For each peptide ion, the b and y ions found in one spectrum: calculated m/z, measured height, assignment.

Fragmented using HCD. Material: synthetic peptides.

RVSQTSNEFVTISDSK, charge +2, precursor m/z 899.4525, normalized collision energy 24
147.113; 0.170 = y1
234.145; 1.000 = y2
256.177; 0.050 = b2
349.172; 0.160 = y3
436.204; 0.760 = y4
525.254; 0.100 = b9^2
549.288; 0.250 = y5
574.788; 0.070 = b10^2
625.312; 0.190 = b11^2
650.336; 0.590 = y6
749.404; 0.110 = y7
896.472; 0.160 = y8
902.433; 0.250 = b8
1049.501; 0.240 = b9
1148.569; 0.550 = b10
1226.590; 0.070 = y11
1249.617; 0.200 = b11
1362.701; 0.500 = b12
1449.733; 0.100 = b13
1564.760; 0.730 = b14
1651.792; 0.090 = b15

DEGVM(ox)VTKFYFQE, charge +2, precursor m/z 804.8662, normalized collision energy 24
148.060; 0.160 = y1
245.077; 0.290 = b2
276.119; 0.860 = y2
302.098; 1.000 = b3
401.167; 0.580 = b4
423.187; 0.600 = y3
438.710; 0.020 = b8^2
512.244; 0.060 = b9^2
531.269; 0.080 = y8^2
548.202; 0.420 = b5
586.251; 0.190 = y4
593.776; 0.180 = b10^2
604.786; 0.110 = y9^2
647.271; 0.380 = b6
654.321; 0.100 = y10^2
667.310; 0.210 = b11^2
682.831; 0.080 = y11^2
731.340; 0.300 = b12^2
733.319; 0.150 = y5
747.353; 0.020 = y12^2
748.318; 0.240 = b7
861.414; 0.260 = y6
876.413; 0.120 = b8
962.462; 0.590 = y7
1023.482; 0.320 = b9
1061.530; 0.510 = y8
1186.545; 0.590 = b10
1208.566; 0.600 = y9
1333.613; 0.320 = b11
1364.656; 0.020 = y11

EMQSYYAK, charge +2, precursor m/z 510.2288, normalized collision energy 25
147.113; 0.190 = y1
218.150; 0.300 = y2
261.090; 0.070 = b2
380.187; 0.210 = y6^2
381.213; 0.420 = y3
389.149; 0.010 = b3
445.707; 0.080 = y7^2
544.277; 0.290 = y4
631.309; 1.000 = y5
759.367; 0.620 = y6
890.408; 0.020 = y7

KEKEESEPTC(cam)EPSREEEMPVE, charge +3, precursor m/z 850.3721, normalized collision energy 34
148.060; 0.340 = y1
247.129; 0.270 = y2
258.145; 0.060 = b2
344.182; 1.000 = y3
386.240; 0.060 = b3
430.703; 0.020 = b7^2
475.222; 0.070 = y4
515.282; 0.050 = b4
529.754; 0.050 = b9^2
604.265; 0.010 = y5
609.769; 0.020 = b10^2
644.325; 0.070 = b5
674.290; 0.070 = b11^2
731.357; 0.050 = b6
844.383; 0.030 = b14^2
845.358; 0.020 = y14^2
860.400; 0.300 = b7
908.905; 0.030 = b15^2
909.880; 0.030 = y15^2
973.426; 0.130 = b16^2
1037.947; 0.660 = b17^2
1058.500; 0.050 = b9
1103.467; 0.770 = b18^2
1151.994; 0.020 = b19^2
1201.528; 0.040 = b20^2
1202.536; 0.120 = y10
1218.531; 0.020 = b10
1347.573; 0.050 = b11